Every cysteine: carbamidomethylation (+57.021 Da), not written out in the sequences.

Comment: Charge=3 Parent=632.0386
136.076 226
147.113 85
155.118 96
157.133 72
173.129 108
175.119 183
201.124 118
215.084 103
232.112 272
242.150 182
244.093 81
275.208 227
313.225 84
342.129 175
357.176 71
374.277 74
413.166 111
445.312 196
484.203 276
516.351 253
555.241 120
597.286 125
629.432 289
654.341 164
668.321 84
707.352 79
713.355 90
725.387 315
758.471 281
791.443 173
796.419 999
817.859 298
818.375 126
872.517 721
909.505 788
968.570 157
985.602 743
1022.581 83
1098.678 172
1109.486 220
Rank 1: KIAPEDAAILNELAAVKK (0.99)
PTMs: none | Molecular formula: C85H148N22O26 | Mass error: +0.2 ppm | Intensity explained: 76% | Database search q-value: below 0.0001 | Source protein: peptidylprolyl isomerase (SMACR_06278, A0A8S9A301) | Position in protein: 340-357 | Species: Sordaria macrospora | Residues whose order the peaks leave open: K1-A3, P4-D6
Peaks accounted for: 147.113: y1, 242.150: AAV internal, 244.093: NE internal, 275.208: y2, 313.225: b3, 342.129: PED internal, 357.176: LNE internal, 374.277: y3, 413.166: APED internal, 445.312: y4, 484.203: PEDAA internal, 516.351: y5, 597.286: PEDAAI internal, 629.432: y6, 654.341: b6, 725.387: b7, 758.471: y7, 791.443: y15++, 796.419: b8, 872.517: y8, 909.505: b9, 968.570: y9-NH3, 985.602: y9, 1022.581: b10, 1098.678: y10

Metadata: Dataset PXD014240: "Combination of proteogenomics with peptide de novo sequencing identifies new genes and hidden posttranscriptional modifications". Species sampled: Sordaria macrospora. Conditions of this sample: strain: R19027 (wild type); genotype: wild type; genome: PRJNA391581; material: mycelium; time: 7 days; medium: BMM liquid medium; method: trypsin digestion, pH 8. The proteins were cleaved with trypsin.